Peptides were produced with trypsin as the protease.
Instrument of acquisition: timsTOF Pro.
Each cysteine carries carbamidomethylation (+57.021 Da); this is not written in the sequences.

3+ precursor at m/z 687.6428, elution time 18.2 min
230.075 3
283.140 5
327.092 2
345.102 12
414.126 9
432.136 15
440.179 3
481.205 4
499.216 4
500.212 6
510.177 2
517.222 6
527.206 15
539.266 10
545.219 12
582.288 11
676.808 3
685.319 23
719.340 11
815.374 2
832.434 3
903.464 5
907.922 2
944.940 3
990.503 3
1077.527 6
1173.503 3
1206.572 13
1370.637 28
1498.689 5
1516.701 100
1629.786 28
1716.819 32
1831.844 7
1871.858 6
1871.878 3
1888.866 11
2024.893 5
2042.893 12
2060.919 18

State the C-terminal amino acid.
K (lysine).

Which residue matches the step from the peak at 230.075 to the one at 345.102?
The two peaks differ by 115.027; this matches aspartate (D), residue mass 115.027.

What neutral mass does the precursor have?
Neutral mass: 2059.907 Da; formula: (m/z − 1.00728) × 3.

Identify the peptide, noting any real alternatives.
1. DGGDSIFYESSALHSFNSK	99%

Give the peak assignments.
y13	1516.701
y15	1716.819
y14	1629.786
y12(2+)	685.319
precursor	2060.919
b5	432.136
b6-18	527.206
y11	1206.572
b4	345.102
b6	545.219
y6	719.340
y5	582.288
y17	1888.866
y10(2+)	539.266
b5-18	414.126
y16	1831.844
y10	1077.527
y17-17	1871.858
a6	517.222
y13-18	1498.689
y8	903.464
y12-17(2+)	676.808
y7	832.434
int FYE	440.179
y9	990.503
y17(2+)	944.940
b3	230.075
y16-17(2+)	907.922
b4-18	327.092

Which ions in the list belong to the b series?
b3, b4, b5 and b6.

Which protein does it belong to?
Uncharacterized protein (Amuc_0326, B2UMW0), residues 144 to 162.